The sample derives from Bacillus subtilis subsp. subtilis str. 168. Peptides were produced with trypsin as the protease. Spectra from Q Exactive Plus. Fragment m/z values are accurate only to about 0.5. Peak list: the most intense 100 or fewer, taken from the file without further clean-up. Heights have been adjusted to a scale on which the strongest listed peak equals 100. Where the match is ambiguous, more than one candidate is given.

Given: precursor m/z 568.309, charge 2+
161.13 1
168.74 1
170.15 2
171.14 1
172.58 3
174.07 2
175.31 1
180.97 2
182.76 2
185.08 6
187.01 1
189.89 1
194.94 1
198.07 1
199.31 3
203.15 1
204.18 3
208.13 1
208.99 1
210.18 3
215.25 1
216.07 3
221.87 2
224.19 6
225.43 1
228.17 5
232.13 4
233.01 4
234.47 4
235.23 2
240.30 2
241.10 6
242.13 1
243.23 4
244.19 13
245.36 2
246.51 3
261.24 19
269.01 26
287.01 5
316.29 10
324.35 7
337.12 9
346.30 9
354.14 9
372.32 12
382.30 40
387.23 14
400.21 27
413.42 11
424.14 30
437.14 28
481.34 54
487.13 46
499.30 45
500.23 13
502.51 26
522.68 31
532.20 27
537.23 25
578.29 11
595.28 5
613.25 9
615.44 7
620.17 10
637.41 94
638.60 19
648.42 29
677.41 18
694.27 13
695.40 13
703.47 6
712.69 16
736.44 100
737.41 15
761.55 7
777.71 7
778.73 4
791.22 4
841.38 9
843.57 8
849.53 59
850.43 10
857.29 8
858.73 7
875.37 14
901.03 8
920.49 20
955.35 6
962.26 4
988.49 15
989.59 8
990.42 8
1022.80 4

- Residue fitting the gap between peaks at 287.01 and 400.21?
  The peaks are 113.20 apart, matching leucine or isoleucine (L/I) with residue mass 113.08.

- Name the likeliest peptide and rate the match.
  1. GGTALVNVYNK: 99%

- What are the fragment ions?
  y6: 736.44
y5: 637.41
y7: 849.53
b6-H2O: 481.34
b6: 499.30
b5-H2O: 382.30
y3: 424.14
b5: 400.21
b4-H2O: 269.01
y8: 920.49
y5 13C: 638.60
y2: 261.24
y6 13C: 737.41
b9: 875.37
b8-H2O: 694.27
b6 13C: 500.23
y2-NH3: 244.19
y7 13C: 850.43
b7: 613.25
b4: 287.01
b7-H2O: 595.28
y2-H2O: 243.23
b3: 216.07

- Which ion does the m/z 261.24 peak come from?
  The peak at m/z 261.24 is the ion y2, which here means the last 2 residues (NK), charge 1+.

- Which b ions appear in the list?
  b3, b4, b5, b6, b7 and b9.

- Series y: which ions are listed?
  y2, y3, y5, y6, y7 and y8.

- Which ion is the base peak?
  The ion at m/z 736.44 is y6, corresponding to the last 6 residues (VNVYNK), charge 1+.